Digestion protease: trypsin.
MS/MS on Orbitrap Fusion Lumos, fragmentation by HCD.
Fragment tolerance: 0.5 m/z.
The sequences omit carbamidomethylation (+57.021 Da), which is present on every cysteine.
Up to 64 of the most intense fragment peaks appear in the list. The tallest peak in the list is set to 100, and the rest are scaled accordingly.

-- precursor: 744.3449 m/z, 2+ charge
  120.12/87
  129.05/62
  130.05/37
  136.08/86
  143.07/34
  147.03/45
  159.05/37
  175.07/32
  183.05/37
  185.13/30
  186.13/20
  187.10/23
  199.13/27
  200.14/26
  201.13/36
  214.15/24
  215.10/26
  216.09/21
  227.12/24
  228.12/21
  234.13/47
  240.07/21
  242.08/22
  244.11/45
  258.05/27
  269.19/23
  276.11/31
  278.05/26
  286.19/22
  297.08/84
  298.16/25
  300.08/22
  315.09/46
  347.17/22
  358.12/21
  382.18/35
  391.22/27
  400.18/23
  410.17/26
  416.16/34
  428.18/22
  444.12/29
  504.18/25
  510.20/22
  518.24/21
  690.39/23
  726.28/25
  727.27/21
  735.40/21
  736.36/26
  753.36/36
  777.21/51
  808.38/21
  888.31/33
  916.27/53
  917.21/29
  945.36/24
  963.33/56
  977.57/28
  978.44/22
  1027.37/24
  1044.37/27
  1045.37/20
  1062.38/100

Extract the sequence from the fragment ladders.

The precursor ion (m/z 744.3449, charge 2+) has a neutral mass of 1486.675 Da.

y series, read from the C-terminus, starting from water plus a proton (19.018):
y1 147.03: +128.01 = K/Q
y2 234.13: +87.10 = S
y3 347.17: +113.04 = L/I
y4 510.20: +163.03 = Y
y6 753.36: +243.16 = a mass that would fit D + K/Q, or E + N, or G + W, or R + S
y7 916.27: +162.91 = Y
y8 1044.37: +128.10 = K/Q
Step from the last y ion to MH+: 443.31 = an unresolved gap

The b-ion series, read from the N-terminus, with a start of 1.007 (one proton):
b? 183.05: +182.04 = an unresolved gap
b? 240.07: +57.02 = G
b? 297.08: +57.01 = G
b? 444.12: +147.04 = F

These singly charged ions give only part of the sequence: {182.04}GGF(K/Q)Y{243.16}YLS(K/Q). L = Leu or Ile.

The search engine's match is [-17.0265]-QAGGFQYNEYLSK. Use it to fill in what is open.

182.04: [-17.0265]-QA, 182.069 by calculation
243.16: NE, 243.086 by calculation
The whole peptide comes to 1486.673 Da, against 1486.675 measured.

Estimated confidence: 0.99
Identified fragments: 120.12 imm F; 129.05 y1-H2O; 136.08 imm Y; 147.03 y1; 183.05 b2; 234.13 y2; 240.07 b3; 297.08 b4; 347.17 y3; 416.16 a5; 444.12 b5; 510.20 y4; 736.36 y6-NH3; 753.36 y6; 916.27 y7; 917.21 y7 M+1; 1044.37 y8; 1045.37 y8 M+1